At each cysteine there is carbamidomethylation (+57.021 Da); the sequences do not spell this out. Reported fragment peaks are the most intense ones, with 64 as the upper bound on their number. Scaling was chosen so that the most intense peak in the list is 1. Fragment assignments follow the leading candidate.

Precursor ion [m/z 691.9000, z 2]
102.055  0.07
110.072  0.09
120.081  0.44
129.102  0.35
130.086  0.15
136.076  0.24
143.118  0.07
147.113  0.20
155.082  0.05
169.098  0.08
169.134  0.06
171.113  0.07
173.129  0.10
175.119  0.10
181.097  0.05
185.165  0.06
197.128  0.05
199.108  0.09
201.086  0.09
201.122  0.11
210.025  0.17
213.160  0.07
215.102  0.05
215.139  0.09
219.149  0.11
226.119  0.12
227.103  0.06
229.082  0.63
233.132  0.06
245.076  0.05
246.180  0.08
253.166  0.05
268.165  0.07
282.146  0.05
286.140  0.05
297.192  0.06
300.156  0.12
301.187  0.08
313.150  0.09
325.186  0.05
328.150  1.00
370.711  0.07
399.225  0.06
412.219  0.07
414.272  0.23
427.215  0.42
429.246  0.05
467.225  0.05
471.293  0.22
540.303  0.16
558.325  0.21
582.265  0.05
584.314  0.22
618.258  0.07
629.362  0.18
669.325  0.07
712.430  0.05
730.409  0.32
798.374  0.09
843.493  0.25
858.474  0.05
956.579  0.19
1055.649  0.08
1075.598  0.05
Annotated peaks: [(147.113, "y1 +K"), (246.180, "y2 +V"), (414.272, "y4 +PA"), (471.293, "y5 +G"), (558.325, "y6 +S"), (629.362, "y7 +A"), (730.409, "y8 +T"), (843.493, "y9 +L"), (956.579, "y10 +L"), (1055.649, "y11 +V"), (229.082, "b2 +[+42.0106]-AD"), (328.150, "b3 +V"), (427.215, "b4 +V"), (540.303, "b5 +L"), (129.102, "y1-H2O"), (130.086, "y1-NH3"), (201.086, "a2"), (300.156, "a3"), (399.225, "a4"), (143.118, "AV-CO internal"), (155.082, "GP internal"), (169.098, "PA internal"), (171.113, "AV internal"), (185.165, "VL-CO internal"), (197.128, "LT-H2O internal"), (213.160, "VL internal"), (215.102, "DV internal"), (215.139, "LT internal"), (226.119, "GPA internal"), (268.165, "PAV internal"), (313.150, "ASGP internal"), (325.186, "GPAV internal")]
Peptide call: [+42.0106]-ADVVLLTASGPAVK
P(correct): 99%
Mods: acetylation on the N-terminus; Formula: C62H107N15O20; Precursor error: +2.7 ppm; Bond coverage: 11 of 13; Protein: L-amino-acid oxidase (IL4I1, Q96RQ9); Protein positions: 315-328; Organism: Homo sapiens; Observed mass: 1381.785 Da; Order not fixed by the main ion series: A1-D2, P11-A12

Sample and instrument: The origin of the sample is Homo sapiens. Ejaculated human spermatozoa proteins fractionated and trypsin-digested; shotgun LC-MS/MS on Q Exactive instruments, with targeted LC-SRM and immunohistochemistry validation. Sample conditions: material: ejaculated spermatozoa. Enzyme: trypsin. Fragmentation technique: HCD.